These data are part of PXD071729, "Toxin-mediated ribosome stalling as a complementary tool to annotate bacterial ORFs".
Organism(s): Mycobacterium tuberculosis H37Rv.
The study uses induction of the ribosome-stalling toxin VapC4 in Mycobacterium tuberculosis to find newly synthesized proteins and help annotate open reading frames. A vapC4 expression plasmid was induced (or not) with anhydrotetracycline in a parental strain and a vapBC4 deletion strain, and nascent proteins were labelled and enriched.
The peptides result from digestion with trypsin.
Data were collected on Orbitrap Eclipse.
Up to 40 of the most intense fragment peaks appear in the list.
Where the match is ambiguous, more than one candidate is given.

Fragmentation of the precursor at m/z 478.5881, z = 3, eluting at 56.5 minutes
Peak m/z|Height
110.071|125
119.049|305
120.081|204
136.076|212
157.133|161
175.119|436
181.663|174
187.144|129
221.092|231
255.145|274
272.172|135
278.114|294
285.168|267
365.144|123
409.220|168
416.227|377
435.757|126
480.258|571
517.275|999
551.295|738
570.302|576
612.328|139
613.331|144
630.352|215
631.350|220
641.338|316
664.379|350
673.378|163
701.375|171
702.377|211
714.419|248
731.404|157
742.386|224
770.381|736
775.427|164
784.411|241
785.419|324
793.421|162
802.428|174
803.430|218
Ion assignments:
175.119: y1
409.220: y3
480.258: y4
551.295: y5
664.379: y6
793.421: y7
570.302: b5
641.338: b6
770.381: b7
742.386: a7
136.076: Y immonium
Candidate sequences:
* RLGQDAELAAAYR, probability 99%
Modified residues: none | Molecular formula: C61H100N20O20 | Explained intensity: 40% | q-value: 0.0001 | Organism: Mycobacterium tuberculosis | Precursor neutral mass: 1432.742 Da | Residues the ladder does not order: R1-D5, A11-Y12
Likely co-fragmented peptide: RQPFTATITGSPR, charge 3, m/z 477.93; its peaks: y2 272.172, b2 285.168, y4 416.227, y5 517.275, b6 701.375, y7 731.404, b7 802.428